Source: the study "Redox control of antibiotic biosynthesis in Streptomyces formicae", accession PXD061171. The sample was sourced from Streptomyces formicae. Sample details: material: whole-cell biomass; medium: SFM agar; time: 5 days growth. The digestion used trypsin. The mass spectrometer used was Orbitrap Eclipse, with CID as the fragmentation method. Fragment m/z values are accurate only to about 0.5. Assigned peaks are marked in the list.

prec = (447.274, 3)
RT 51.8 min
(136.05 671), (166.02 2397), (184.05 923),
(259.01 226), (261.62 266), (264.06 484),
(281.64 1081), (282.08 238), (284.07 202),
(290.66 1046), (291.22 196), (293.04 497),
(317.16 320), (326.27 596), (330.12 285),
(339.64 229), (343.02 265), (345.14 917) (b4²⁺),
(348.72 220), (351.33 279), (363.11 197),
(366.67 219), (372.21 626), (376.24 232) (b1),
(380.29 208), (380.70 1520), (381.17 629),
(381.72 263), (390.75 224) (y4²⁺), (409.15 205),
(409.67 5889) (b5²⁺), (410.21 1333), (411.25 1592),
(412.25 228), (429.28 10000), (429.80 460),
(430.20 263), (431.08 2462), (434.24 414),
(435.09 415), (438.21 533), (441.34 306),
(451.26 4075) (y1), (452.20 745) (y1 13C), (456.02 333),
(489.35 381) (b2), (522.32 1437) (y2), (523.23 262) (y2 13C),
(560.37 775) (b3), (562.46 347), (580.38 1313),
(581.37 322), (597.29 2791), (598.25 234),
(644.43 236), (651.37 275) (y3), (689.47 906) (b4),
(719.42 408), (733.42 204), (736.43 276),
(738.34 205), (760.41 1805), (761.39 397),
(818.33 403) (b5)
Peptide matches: {"[TMTpro]-AIAEEAK[TMTpro]": "90%"}
Monoisotopic mass: 1338.8004 Da
Matched intensity: 29%
Cleavages seen: 6 of 6
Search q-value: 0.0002
Organism: Streptomyces formicae
Measured neutral mass: 1338.800 Da